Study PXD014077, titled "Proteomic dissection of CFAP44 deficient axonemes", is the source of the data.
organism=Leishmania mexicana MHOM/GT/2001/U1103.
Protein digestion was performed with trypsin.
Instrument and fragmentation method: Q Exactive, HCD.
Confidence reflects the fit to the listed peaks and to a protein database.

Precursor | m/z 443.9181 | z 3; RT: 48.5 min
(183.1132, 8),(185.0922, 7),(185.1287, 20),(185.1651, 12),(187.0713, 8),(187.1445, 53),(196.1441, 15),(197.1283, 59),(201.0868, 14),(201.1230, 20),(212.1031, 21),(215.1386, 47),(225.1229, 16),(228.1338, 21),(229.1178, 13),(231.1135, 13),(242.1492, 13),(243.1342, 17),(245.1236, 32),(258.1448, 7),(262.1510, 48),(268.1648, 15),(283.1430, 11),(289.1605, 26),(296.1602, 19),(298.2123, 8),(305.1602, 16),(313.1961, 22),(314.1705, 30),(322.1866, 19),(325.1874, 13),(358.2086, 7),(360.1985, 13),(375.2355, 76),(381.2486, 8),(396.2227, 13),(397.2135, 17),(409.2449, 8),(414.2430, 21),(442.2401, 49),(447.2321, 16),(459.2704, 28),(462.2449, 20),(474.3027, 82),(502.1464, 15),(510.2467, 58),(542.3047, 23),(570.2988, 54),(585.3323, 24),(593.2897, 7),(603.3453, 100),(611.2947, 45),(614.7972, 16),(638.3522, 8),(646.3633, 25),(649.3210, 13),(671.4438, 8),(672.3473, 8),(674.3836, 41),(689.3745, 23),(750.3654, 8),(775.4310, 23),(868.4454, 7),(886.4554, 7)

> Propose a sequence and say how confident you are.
{"ELALQTAEVISR": "very high, 99%"}

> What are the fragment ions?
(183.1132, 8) ?,(185.0922, 7) ?,(185.1287, 20) ?,(185.1651, 12) ?,(187.0713, 8) ?,(187.1445, 53) ?,(196.1441, 15) ?,(197.1283, 59) ?,(201.0868, 14) ?,(201.1230, 20) ?,(212.1031, 21) ?,(215.1386, 47) a2,(225.1229, 16) b2-H2O,(228.1338, 21) ?,(229.1178, 13) ?,(231.1135, 13) ?,(242.1492, 13) ?,(243.1342, 17) b2,(245.1236, 32) y2-NH3,(258.1448, 7) ?,(262.1510, 48) y2,(268.1648, 15) ?,(283.1430, 11) ?,(289.1605, 26) ?,(296.1602, 19) b3-H2O,(298.2123, 8) internal LAL,(305.1602, 16) ?,(313.1961, 22) ?,(314.1705, 30) b3,(322.1866, 19) ?,(325.1874, 13) ?,(358.2086, 7) y3-NH3,(360.1985, 13) ?,(375.2355, 76) y3,(381.2486, 8) ?,(396.2227, 13) ?,(397.2135, 17) ?,(409.2449, 8) b4-H2O,(414.2430, 21) ?,(442.2401, 49) ?,(447.2321, 16) ?,(459.2704, 28) ?,(462.2449, 20) ?,(474.3027, 82) y4,(502.1464, 15) ?,(510.2467, 58) ?,(542.3047, 23) ?,(570.2988, 54) ?,(585.3323, 24) y5-H2O,(593.2897, 7) ?,(603.3453, 100) y5,(611.2947, 45) ?,(614.7972, 16) ?,(638.3522, 8) b6-H2O,(646.3633, 25) ?,(649.3210, 13) ?,(671.4438, 8) ?,(672.3473, 8) ?,(674.3836, 41) y6,(689.3745, 23) ?,(750.3654, 8) ?,(775.4310, 23) y7,(868.4454, 7) ?,(886.4554, 7) y8-NH3
Probable co-eluting peptide: RVGEQFTGMFR/3 at m/z 443.22, with b3 313.1961, y2 322.1866, b4 442.2401, y4 510.2467, b5 570.2988, y5 611.2947